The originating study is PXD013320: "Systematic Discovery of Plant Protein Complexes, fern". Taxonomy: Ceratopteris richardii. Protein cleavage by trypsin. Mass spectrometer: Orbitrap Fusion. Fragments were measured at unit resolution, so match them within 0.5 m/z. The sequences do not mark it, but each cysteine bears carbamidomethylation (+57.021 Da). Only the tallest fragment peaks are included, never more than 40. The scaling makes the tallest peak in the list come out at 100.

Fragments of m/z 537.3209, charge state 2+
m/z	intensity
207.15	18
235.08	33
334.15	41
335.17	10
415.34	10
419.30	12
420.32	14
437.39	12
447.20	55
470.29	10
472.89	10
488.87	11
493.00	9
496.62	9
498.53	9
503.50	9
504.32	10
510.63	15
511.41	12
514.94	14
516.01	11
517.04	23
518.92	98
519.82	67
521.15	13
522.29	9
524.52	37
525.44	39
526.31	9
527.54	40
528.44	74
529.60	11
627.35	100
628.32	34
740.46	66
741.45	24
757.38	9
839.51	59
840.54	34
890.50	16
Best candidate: SFVLPVNLGK (good)
PTMs: none
Chemical formula: C51H84N12O13
Calculated monoisotopic mass: 1072.6281 Da
Mass error: -0.8 ppm
Explained intensity: 52%
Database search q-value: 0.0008
Taxon: Ceratopteris richardii
Measured neutral mass: 1072.627 Da
Peak annotations:
a2: 207.15
b2: 235.08
b3: 334.15
a4: 419.30
y8++: 420.32
b4: 447.20
precursor-H2O++: 528.44
y6: 627.35
y6 isotope: 628.32
y7: 740.46
y7 isotope: 741.45
b7: 757.38
y8: 839.51
y8 isotope: 840.54